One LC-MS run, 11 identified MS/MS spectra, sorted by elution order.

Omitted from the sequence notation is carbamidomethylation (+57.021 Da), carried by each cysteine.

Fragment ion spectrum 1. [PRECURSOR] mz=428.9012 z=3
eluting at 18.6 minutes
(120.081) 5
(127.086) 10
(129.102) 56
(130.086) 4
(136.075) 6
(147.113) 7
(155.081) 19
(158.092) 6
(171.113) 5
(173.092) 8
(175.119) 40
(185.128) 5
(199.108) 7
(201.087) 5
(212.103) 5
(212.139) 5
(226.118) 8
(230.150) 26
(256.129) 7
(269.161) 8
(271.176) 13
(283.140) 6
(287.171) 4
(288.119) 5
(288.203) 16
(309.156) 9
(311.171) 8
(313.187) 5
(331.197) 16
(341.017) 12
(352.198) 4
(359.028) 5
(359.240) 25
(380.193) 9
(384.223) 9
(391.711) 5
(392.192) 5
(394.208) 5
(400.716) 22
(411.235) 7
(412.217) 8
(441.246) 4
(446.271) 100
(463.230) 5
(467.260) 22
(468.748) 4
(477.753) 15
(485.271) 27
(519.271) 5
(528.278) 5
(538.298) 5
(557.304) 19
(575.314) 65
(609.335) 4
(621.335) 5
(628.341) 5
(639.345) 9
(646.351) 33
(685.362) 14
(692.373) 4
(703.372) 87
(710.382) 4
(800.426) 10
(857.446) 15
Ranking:
1. TKTPGPGAQ(+0.98)SALR, 98%
Mods: deamidation on Q9
Share of listed intensity explained: 83%
What each peak is:
175.12: y1
288.20: y2
359.24: y3
446.27: y4
575.31: y5
646.35: y6
703.37: y7
800.43: y8
400.72: y8^2
857.45: y9
477.75: y10^2
528.28: y11^2
230.15: b2
331.20: b3
485.27: b5
639.35: b7
710.38: b8
158.09: y1-17
271.18: y2-17
557.30: y5-18
628.34: y6-18
685.36: y7-18
391.71: y8-18^2
468.75: y10-18^2
519.27: y11-18^2
212.14: b2-18
313.19: b3-18
467.26: b5-18
621.34: b7-18
311.17: b7-18^2
692.37: b8-18
127.09: int PG-28
155.08: int PG
171.11: int TP-28
173.09: int AQ(+0.98)-28
185.13: int AL
199.11: int TP
201.09: int AQ(+0.98)
212.10: int GPG
226.12: int PGA
256.13: int TPG
283.14: int GPGA
288.12: int AQ(+0.98)S
309.16: int PGPG
380.19: int PGPGA
384.22: int KTPG

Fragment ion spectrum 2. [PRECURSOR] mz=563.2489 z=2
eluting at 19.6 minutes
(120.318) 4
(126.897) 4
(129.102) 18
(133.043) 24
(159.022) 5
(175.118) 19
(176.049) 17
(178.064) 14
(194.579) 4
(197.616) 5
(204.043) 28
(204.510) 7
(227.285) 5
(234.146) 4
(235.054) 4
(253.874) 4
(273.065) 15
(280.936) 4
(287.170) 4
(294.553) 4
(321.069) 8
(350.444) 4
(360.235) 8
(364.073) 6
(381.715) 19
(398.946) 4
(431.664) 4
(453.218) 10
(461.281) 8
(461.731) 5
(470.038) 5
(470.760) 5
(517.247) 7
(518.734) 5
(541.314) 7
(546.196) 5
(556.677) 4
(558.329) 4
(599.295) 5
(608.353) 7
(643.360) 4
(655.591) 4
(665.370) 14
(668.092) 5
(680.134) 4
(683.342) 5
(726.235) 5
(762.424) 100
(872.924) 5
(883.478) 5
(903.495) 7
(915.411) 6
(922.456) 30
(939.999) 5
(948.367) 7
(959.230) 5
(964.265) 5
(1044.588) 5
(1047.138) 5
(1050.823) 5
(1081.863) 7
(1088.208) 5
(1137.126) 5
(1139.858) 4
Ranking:
1. (+43.01)-CCPGFTGKR, 99%
Mods: carbamylation on the N-terminus
Share of listed intensity explained: 52%
What each peak is:
175.12: y1
360.24: y3
461.28: y4
608.35: y5
665.37: y6
762.42: y7
381.72: y7^2
922.46: y8
461.73: y8^2
204.04: b1
364.07: b2
453.22: y8-17^2
176.05: a1
287.17: int TGK
133.04: immonium C(cam)

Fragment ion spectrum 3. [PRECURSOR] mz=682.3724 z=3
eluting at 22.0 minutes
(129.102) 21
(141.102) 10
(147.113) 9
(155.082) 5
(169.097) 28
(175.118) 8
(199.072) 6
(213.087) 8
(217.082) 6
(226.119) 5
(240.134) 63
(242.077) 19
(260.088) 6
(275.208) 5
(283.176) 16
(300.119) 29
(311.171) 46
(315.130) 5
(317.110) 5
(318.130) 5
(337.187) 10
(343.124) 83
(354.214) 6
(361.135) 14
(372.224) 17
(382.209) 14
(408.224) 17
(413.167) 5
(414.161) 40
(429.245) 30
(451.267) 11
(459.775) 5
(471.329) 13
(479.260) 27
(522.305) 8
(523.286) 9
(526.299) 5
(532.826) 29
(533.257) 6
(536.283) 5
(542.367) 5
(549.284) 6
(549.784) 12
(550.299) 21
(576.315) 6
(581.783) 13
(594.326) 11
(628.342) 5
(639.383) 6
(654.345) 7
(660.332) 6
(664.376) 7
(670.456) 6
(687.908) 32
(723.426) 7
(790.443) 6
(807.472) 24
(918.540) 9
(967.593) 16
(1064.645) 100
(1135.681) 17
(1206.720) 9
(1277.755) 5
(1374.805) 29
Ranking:
1. (+43.01)-SETAPAAPAAAPPAEKAPVKK, 99%
Mods: carbamylation on the N-terminus
Share of listed intensity explained: 70%
What each peak is:
147.11: y1
275.21: y2
471.33: y4
542.37: y5
670.46: y6
967.59: y9
1064.65: y10
532.83: y10^2
1135.68: y11
1206.72: y12
1277.76: y13
639.38: y13^2
1374.81: y14
687.91: y14^2
723.43: y15^2
807.47: y17^2
260.09: b2
361.14: b3
129.10: y1-18
242.08: b2-18
343.12: b3-18
414.16: b4-18
141.10: int AP-28
169.10: int AP
240.13: int APA
311.17: int APAA
337.19: int PAAP
408.22: int PAAPA
479.26: int PAAPAA
523.29: int PPAEK
594.33: int PPAEKA

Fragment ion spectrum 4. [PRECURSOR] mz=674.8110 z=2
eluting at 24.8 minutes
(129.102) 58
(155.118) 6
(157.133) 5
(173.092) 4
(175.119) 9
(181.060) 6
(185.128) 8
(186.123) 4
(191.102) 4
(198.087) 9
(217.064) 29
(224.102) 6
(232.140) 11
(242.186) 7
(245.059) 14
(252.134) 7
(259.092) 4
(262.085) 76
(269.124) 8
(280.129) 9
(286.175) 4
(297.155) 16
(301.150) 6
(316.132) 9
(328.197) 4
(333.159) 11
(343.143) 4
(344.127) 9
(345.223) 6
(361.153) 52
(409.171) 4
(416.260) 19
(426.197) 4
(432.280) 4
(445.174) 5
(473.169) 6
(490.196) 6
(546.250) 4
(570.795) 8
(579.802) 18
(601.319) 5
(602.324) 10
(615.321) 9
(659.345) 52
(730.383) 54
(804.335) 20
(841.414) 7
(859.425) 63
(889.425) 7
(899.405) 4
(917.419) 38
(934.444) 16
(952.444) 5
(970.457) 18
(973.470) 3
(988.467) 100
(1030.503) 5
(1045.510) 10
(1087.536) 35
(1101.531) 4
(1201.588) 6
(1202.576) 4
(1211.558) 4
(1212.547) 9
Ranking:
1. M(+15.99)NVEEAGGEALGR, 99%
Mods: oxidation on M1
Share of listed intensity explained: 64%
What each peak is:
175.12: y1
232.14: y2
345.22: y3
416.26: y4
602.32: y6
659.35: y7
730.38: y8
859.43: y9
988.47: y10
1087.54: y11
1201.59: y12
262.09: b2
361.15: b3
490.20: b4
328.20: y3-17
841.41: y9-18
970.46: y10-18
198.09: b2-64
245.06: b2-17
297.16: b3-64
343.14: b3-18
344.13: b3-17
426.20: b4-64
473.17: b4-17
333.16: a3
157.13: int AL-28
185.13: int AL
259.09: int EE

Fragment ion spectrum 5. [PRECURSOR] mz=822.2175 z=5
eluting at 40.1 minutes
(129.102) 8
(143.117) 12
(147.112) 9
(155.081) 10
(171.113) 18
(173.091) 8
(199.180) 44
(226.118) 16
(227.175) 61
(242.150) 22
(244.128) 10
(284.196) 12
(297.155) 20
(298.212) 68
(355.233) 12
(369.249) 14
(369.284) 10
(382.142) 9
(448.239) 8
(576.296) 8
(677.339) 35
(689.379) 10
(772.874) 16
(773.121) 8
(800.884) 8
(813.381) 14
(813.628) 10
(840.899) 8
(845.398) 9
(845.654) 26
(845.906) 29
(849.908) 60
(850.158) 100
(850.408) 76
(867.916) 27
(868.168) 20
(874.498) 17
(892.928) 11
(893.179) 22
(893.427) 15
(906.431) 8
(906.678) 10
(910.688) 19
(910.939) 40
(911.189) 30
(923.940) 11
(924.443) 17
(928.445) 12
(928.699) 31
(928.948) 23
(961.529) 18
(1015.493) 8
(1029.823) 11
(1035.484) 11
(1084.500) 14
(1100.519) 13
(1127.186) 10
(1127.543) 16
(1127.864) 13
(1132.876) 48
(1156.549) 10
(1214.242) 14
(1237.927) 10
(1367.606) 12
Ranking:
1. LLAVAATAPPDAPNREEVFDERAANFENHSGKLGATAEK, 90%
Mods: none
Share of listed intensity explained: 34%
What each peak is:
147.11: y1
448.24: y4
576.30: y6
689.38: y7
874.50: y9
961.53: y10
1015.49: y19^2
677.34: y19^3
1029.82: y28^3
1100.52: y30^3
1132.88: y31^3
1156.55: y32^3
227.18: b2
298.21: b3
129.10: y1-18
199.18: a2
226.12: int AAT-18
242.15: int AVA
244.13: int AAT
284.20: int LAV
355.23: int LAVA

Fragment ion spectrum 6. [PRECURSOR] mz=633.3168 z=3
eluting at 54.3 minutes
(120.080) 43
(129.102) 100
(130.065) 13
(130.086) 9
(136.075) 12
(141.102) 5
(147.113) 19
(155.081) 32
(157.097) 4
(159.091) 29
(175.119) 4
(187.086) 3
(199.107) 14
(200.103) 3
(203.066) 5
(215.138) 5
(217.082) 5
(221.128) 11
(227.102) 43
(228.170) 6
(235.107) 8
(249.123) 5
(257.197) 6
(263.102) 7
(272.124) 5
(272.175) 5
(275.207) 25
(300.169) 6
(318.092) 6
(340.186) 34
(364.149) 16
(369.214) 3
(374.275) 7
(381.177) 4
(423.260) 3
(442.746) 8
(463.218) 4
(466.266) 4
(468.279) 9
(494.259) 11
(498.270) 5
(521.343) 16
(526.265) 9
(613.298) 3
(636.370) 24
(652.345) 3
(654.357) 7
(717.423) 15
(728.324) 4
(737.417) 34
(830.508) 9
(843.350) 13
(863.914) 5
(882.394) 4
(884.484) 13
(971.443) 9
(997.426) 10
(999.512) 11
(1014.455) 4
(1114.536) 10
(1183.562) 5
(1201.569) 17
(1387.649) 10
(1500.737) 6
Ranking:
1. (+43.01)-KPELWSDDFTDFVKK, 99%
Mods: carbamylation on the N-terminus
Share of listed intensity explained: 79%
What each peak is:
147.11: y1
275.21: y2
374.28: y3
521.34: y4
636.37: y5
737.42: y6
369.21: y6^2
884.48: y7
442.75: y7^2
999.51: y8
1114.54: y9
1201.57: y10
1387.65: y11
1500.74: y12
863.91: y14^2
1014.46: b8
129.10: y1-18
130.09: y1-17
257.20: y2-18
1183.56: y10-18
381.18: b3-17
494.26: b4-17
882.39: b7-17
997.43: b8-17
199.11: int PE-28
203.07: int SD
217.08: int TD
221.13: int FT-28
227.10: int PE
228.17: int VK
235.11: int DF-28
249.12: int FT
263.10: int DF
272.18: int LW-28
300.17: int LW
318.09: int SDD
340.19: int PEL
364.15: int DFT
463.22: int TDFV
526.27: int PELW
613.30: int PELWS
728.32: int PELWSD
120.08: immonium F
159.09: immonium W

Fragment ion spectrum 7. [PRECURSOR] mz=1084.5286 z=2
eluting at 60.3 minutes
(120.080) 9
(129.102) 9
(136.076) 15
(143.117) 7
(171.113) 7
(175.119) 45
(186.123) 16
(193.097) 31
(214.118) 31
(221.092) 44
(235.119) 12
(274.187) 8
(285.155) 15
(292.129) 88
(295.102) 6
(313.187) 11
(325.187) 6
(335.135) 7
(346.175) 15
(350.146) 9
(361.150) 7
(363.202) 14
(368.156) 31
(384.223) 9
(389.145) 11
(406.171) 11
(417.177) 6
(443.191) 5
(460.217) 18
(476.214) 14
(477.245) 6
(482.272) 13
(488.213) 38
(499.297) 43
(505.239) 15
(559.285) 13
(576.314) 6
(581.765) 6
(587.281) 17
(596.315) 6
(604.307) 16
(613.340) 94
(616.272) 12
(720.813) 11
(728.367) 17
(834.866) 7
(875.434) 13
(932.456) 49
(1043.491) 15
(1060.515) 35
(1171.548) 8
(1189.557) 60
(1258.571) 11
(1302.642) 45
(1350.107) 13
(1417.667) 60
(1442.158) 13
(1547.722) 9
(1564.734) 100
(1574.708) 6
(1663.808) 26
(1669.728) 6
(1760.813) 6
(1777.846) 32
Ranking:
1. GYAVNVFDIQ(+0.98)QGFDNPQVR, 99%
Mods: deamidation on Q10
Share of listed intensity explained: 81%
What each peak is:
175.12: y1
274.19: y2
499.30: y4
613.34: y5
728.37: y6
875.43: y7
932.46: y8
1060.52: y9
1189.56: y10
1302.64: y11
1417.67: y12
1564.73: y13
1663.81: y14
1777.85: y15
221.09: b2
292.13: b3
505.24: b5
604.31: b6
482.27: y4-17
596.32: y5-17
1043.49: y9-17
1171.55: y10-18
1547.72: y13-17
1760.81: y15-17
488.21: b5-17
587.28: b6-17
193.10: a2
477.25: a5
576.31: a6
143.12: int AV-28
171.11: int AV
186.12: int VN-28
214.12: int VN
285.16: int AVN
313.19: int VNV
325.19: int PQV
384.22: int AVNV
476.21: int NVFD
120.08: immonium F
136.08: immonium Y

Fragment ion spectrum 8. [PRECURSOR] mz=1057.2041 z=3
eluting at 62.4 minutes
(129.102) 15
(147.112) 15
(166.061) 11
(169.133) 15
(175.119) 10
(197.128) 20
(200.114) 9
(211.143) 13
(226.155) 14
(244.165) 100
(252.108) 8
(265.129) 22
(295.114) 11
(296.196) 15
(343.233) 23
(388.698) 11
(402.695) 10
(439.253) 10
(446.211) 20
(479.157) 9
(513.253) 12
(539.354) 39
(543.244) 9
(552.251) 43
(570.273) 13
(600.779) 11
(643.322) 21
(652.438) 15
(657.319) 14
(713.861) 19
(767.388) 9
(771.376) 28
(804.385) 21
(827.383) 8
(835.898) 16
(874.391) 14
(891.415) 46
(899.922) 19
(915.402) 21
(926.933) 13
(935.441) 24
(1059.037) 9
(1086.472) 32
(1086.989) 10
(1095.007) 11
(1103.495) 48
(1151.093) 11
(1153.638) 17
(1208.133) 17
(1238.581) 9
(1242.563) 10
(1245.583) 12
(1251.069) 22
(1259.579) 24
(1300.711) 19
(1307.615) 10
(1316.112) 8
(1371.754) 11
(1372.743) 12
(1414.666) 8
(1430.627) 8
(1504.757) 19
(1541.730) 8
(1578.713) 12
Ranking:
1. (+43.01)-RNGAAGPHSPDPLLDEQAFGDLTDLPVVPK, 99%
Mods: carbamylation on the N-terminus
Share of listed intensity explained: 76%
What each peak is:
147.11: y1
244.17: y2
343.23: y3
539.35: y5
652.44: y6
1153.64: y11
1300.71: y12
1371.75: y13
200.11: b1
513.25: b5
570.27: b6
804.39: b8
402.70: b8^2
891.42: b9
446.21: b9^2
1103.50: b11
552.25: b11^2
600.78: b12^2
657.32: b13^2
713.86: b14^2
1541.73: b15
771.38: b15^2
835.90: b16^2
899.92: b17^2
935.44: b18^2
1095.01: b21^2
1259.58: b24^2
1316.11: b25^2
129.10: y1-18
226.16: y2-18
874.39: b9-17
1086.47: b11-17
543.24: b11-18^2
827.38: b16-17^2
926.93: b18-17^2
1251.07: b24-17^2
1307.62: b25-17^2
169.13: int PV-28
197.13: int PV
211.14: int PL
296.20: int PVV
439.25: int DPLL

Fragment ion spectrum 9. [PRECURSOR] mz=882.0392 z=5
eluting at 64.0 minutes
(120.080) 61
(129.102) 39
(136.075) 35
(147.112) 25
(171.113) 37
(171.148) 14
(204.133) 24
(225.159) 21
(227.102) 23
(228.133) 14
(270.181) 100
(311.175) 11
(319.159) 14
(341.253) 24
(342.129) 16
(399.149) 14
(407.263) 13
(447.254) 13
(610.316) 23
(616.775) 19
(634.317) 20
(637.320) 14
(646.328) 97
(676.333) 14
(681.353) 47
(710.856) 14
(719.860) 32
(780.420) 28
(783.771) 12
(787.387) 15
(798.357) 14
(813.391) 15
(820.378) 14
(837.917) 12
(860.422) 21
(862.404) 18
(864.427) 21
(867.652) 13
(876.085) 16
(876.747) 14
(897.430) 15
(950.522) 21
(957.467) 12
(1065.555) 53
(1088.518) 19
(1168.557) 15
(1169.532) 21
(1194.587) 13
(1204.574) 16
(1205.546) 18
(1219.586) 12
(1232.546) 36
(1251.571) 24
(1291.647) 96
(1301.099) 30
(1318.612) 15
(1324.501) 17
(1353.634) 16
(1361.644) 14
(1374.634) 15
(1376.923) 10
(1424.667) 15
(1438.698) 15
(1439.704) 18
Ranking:
1. IGVVGGSDFEKVQEQLGNDVVEKYDYVFPEN(+0.98)GLVAYKDGK, 90%
Mods: deamidation on N31
Share of listed intensity explained: 58%
What each peak is:
147.11: y1
204.13: y2
319.16: y3
447.25: y4
610.32: y5
681.35: y6
780.42: y7
950.52: y9
1065.56: y10
1194.59: y11
1291.65: y12
646.33: y12^2
719.86: y13^2
171.11: b2
270.18: b3
787.39: b15^2
864.43: b24^3
129.10: y1-18
637.32: y12-18^2
710.86: y13-18^2
227.10: int PE
228.13: int VQ
342.13: int PEN(+0.98)
399.15: int PEN(+0.98)G
120.08: immonium F
136.08: immonium Y

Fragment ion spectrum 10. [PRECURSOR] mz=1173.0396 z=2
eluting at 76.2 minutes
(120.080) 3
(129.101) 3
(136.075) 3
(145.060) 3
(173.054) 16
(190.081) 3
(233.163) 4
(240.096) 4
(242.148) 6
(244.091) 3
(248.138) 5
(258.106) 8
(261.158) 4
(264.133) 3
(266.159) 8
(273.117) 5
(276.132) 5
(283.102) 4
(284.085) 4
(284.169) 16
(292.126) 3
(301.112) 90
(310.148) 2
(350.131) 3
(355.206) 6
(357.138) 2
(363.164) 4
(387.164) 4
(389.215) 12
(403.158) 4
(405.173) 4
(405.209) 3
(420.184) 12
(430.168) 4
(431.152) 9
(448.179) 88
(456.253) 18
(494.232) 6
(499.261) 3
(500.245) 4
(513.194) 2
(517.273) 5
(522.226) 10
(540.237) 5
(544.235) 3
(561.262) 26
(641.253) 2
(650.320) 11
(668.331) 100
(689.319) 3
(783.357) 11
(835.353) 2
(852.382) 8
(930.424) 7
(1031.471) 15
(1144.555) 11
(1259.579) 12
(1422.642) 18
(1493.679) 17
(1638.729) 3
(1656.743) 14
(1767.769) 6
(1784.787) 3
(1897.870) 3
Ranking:
1. (+43.01)-EQFLQYAYDITFDPDTAHK, 99%
Mods: carbamylation on the N-terminus
Share of listed intensity explained: 92%
What each peak is:
284.17: y2
355.21: y3
456.25: y4
668.33: y6
783.36: y7
930.42: y8
1031.47: y9
1144.56: y10
1259.58: y11
1422.64: y12
1493.68: y13
1656.74: y14
1784.79: y15
1897.87: y16
173.05: b1
301.11: b2
448.18: b3
561.26: b4
689.32: b5
852.38: b6
129.10: y1-18
266.16: y2-18
650.32: y6-18
1638.73: y14-18
1767.77: y15-17
283.10: b2-18
284.09: b2-17
430.17: b3-18
431.15: b3-17
544.24: b4-17
835.35: b6-17
145.06: a1
273.12: a2
420.18: a3
233.16: int FL-28
242.15: int LQ
248.14: int QF-28
261.16: int FL
264.13: int QY-28
276.13: int QF
292.13: int QY
310.15: int TAH
350.13: int AYD
363.16: int QYA
389.22: int QFL
405.21: int LQY
513.19: int YAYD
517.27: int QFLQ
522.23: int PDTAH
120.08: immonium F
136.08: immonium Y

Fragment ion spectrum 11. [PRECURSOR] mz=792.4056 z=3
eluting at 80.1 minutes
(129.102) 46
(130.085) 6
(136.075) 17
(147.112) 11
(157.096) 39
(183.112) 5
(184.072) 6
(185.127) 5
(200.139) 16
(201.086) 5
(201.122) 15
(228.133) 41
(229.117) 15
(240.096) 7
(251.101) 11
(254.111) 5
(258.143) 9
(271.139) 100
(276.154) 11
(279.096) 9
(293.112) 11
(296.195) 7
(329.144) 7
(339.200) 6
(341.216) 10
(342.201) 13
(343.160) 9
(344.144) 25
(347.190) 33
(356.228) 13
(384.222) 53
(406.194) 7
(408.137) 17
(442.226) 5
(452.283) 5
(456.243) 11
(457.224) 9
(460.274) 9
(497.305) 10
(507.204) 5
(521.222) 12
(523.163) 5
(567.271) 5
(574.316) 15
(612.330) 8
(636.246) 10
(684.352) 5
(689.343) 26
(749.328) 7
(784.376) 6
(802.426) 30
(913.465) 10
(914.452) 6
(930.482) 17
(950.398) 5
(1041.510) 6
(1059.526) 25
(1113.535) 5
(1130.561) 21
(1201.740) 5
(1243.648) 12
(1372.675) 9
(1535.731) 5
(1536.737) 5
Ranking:
1. (+43.01)-LNLLDLDYELAEQLDNIAEK, 99%
Mods: carbamylation on the N-terminus
Share of listed intensity explained: 88%
What each peak is:
147.11: y1
276.15: y2
347.19: y3
460.27: y4
574.32: y5
689.34: y6
802.43: y7
930.48: y8
1059.53: y9
1130.56: y10
1243.65: y11
157.10: b1
271.14: b2
384.22: b3
497.31: b4
612.33: b5
130.09: y1-17
258.14: y2-18
913.47: y8-17
1041.51: y9-18
1113.54: y10-17
254.11: b2-17
129.10: a1
356.23: a3
185.13: int LA
200.14: int NL-28
201.09: int AE
201.12: int LD-28
228.13: int NL
229.12: int LD
251.10: int DY-28
279.10: int DY
293.11: int YE
329.14: int AEQ
341.22: int NLL
342.20: int LLD
343.16: int LDN
344.14: int DLD
406.19: int YEL
408.14: int DYE
442.23: int LAEQ
456.24: int NLLD
457.22: int LDLD
507.20: int DLDY
521.22: int LDYE
136.08: immonium Y

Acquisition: The sample is from Homo sapiens. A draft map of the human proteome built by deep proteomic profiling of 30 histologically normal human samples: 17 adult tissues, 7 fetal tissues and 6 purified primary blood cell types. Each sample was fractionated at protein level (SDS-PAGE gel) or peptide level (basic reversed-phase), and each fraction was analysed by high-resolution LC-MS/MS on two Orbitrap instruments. Sample details: clinical group: histologically normal; time: fetal; material: testis; extract: basic reversed-phase peptide fractionation; method: basic reversed-phase fractionation, LTQ Orbitrap Elite; fraction: 09. enzyme=trypsin. The method of fragmentation was HCD.